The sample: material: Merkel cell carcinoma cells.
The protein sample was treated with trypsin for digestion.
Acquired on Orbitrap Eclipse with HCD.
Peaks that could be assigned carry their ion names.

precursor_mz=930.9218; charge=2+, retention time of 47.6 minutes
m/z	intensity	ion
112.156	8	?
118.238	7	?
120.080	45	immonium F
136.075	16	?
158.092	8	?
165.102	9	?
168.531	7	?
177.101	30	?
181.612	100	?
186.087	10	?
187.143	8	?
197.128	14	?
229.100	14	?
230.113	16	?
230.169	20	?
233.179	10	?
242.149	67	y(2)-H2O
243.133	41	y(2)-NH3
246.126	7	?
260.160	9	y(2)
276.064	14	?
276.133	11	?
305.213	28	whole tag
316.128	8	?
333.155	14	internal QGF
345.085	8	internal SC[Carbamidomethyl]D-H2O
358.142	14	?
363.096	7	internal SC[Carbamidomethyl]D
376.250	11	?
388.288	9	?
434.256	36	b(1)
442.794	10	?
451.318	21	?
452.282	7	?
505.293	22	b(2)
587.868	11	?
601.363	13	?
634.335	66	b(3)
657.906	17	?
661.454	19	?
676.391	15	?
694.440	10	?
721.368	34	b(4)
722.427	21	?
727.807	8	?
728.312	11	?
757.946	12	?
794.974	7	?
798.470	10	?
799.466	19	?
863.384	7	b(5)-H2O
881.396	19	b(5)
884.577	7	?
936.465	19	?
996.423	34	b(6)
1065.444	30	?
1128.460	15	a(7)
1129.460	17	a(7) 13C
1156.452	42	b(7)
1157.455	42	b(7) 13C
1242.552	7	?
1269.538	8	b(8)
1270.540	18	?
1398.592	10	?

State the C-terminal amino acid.
L/I = leucine or isoleucine.

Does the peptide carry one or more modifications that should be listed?
Yes. To report: a TMTpro tag on the N-terminus, carbamidomethylation on C5 and carbamidomethylation on C7.

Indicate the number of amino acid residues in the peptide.
It contains 13 residues.

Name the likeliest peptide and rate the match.
- [TMTpro]-EAESC[Carbamidomethyl]DC[Carbamidomethyl]LQGFQL [99%]

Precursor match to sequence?
The m/z calculates to 930.9250, so the error is -3.4 ppm.